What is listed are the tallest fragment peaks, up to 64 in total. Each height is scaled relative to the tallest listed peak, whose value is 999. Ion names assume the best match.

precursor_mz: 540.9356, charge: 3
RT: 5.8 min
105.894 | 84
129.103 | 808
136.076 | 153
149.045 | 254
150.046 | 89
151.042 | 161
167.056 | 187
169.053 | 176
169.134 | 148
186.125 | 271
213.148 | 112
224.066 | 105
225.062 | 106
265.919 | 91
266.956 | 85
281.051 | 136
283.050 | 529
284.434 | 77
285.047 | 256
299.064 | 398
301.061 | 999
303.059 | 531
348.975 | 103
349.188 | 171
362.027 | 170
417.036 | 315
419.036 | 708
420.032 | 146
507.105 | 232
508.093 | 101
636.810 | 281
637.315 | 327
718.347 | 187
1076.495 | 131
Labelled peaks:
y1-H2O	129.103
Y immonium	136.076
b2	186.125
b3	349.188
y11²⁺	636.810
y11²⁺ M+1	637.315
y12²⁺	718.347
y9	1076.495
Best match: GKYPVDKENEGEQK
Probability correct: 0.60

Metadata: Species: Saccharomyces cerevisiae. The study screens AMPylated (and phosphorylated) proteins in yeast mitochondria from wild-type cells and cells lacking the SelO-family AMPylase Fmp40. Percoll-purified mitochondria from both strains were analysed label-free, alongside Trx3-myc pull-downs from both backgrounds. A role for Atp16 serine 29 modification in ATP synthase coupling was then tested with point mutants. Sample conditions: material: mitochondria; genotype: wild type; method: Orbitrap Exploris 480, DDA positive mode. The proteins underwent trypsin digestion. Fragmented using HCD.